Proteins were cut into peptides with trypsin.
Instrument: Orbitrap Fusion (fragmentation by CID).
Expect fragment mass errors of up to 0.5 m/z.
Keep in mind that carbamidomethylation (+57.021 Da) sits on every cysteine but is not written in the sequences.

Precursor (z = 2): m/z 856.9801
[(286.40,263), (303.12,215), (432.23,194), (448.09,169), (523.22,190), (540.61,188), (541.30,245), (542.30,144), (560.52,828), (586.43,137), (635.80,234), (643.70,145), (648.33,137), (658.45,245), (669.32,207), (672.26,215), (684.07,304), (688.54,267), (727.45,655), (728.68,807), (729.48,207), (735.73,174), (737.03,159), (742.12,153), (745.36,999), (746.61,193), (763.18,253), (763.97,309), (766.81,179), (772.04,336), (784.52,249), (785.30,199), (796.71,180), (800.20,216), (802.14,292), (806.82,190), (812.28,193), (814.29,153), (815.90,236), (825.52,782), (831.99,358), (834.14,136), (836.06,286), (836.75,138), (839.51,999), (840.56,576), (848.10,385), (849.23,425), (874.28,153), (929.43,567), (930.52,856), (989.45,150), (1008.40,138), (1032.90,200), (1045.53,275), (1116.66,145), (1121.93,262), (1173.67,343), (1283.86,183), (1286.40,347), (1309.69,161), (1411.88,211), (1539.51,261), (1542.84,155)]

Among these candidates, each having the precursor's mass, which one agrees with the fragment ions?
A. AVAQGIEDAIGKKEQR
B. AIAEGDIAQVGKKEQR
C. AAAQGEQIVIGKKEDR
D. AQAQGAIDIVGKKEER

Pick A, AVAQGIEDAIGKKEQR. b and y ions that find a matching peak: 16 for A, 6 for B, 1 for C and 1 for D.

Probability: 0.99
Peak assignments: 745.36 y6 | 560.52 y4 | 727.45 y6-H2O or y13-H2O(2+) | 929.43 y8 | 848.10 precursor-H2O(2+) | 1286.40 y11 | 1173.67 y10 | 772.04 y14(2+) | 688.54 y5 | 784.52 b8 | 303.12 y2 | 672.26 y12(2+) | 669.32 b7 | 432.23 y3 | 523.22 b6-NH3 | 1542.84 y14 | 1008.40 b11-NH3